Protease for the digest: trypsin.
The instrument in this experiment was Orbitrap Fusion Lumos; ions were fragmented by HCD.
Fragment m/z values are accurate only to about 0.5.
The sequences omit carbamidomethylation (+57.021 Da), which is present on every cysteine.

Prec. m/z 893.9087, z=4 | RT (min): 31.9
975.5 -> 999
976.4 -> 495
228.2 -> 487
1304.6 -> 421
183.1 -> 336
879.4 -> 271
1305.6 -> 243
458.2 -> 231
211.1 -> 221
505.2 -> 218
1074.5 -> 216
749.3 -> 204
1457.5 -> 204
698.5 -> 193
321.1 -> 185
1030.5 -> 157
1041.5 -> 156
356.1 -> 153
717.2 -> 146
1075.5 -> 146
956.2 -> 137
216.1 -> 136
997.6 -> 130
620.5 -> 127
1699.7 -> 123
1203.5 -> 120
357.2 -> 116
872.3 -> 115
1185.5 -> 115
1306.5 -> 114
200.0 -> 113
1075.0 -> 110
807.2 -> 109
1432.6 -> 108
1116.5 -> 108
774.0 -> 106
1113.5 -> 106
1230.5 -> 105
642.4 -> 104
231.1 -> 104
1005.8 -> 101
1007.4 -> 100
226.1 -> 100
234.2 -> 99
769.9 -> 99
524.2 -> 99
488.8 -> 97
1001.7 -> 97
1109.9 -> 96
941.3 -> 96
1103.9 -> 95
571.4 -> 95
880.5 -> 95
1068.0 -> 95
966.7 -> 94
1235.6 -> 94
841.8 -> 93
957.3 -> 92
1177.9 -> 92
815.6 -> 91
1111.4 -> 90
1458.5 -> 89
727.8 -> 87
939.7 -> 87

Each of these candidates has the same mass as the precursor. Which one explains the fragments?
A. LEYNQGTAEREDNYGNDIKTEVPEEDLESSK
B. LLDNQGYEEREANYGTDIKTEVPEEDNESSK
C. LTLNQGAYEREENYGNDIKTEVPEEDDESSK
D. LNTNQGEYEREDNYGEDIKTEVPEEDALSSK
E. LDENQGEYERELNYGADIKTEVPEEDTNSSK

Answer: D

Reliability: firm
Identified fragments:
m/z 975.5: y9
m/z 976.4: y9 iso1
m/z 228.2: b2
m/z 1304.6: y12
m/z 1305.6: y12 iso1
m/z 211.1: b2-NH3
m/z 505.2: y5
m/z 1074.5: y10
m/z 749.3: y7
m/z 321.1: y3
m/z 216.1: y2-H2O
m/z 620.5: y6
m/z 1203.5: y11
m/z 1185.5: b20++ or y11-H2O
m/z 200.0: a2
m/z 1432.6: y13 or b12-NH3
m/z 234.2: y2
m/z 1001.7: y26+++
m/z 571.4: b5
m/z 939.7: y24+++